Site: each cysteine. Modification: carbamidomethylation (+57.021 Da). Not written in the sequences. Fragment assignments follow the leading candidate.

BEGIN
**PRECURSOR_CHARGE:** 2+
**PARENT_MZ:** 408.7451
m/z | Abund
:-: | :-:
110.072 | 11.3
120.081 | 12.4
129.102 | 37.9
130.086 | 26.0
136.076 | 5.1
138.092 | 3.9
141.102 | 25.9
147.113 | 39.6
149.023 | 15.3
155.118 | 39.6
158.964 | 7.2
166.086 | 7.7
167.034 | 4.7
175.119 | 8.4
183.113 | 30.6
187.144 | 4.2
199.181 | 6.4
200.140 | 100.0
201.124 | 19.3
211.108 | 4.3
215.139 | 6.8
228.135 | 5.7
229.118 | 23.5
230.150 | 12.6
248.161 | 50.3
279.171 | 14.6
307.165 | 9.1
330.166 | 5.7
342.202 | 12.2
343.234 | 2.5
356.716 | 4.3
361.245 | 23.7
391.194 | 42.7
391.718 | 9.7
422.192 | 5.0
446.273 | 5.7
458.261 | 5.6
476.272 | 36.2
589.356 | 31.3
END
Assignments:
m/z 147.113: y1
m/z 248.161: y2
m/z 361.245: y3
m/z 476.272: y4
m/z 589.356: y5
m/z 228.135: b2
m/z 129.102: y1-H2O
m/z 130.086: y1-NH3
m/z 230.150: y2-H2O
m/z 343.234: y3-H2O
m/z 458.261: y4-H2O
m/z 211.108: b2-NH3
m/z 200.140: a2
m/z 187.144: int LT-CO
m/z 201.124: int ID-CO
m/z 215.139: int LT
m/z 229.118: int ID
m/z 330.166: int DLT
m/z 342.202: int IID
Potential peptides:
  NIIDLTK (98%)
PTMs: none
Chemical formula: C36H65N9O12
Theoretical neutral mass: 815.4753 Da
Intensity explained: 62%
Cleavages seen: 5 of 6
Cleavage: one end was not made by the enzyme
Order not shown by the fragments: N1-I2

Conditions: The sample originates from Rattus norvegicus. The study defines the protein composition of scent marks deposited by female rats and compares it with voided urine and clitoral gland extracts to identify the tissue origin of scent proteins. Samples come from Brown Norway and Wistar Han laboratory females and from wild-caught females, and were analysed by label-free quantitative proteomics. The sample: method: nanoLC-MS/MS, data-dependent acquisition, label-free. Digested with trypsin.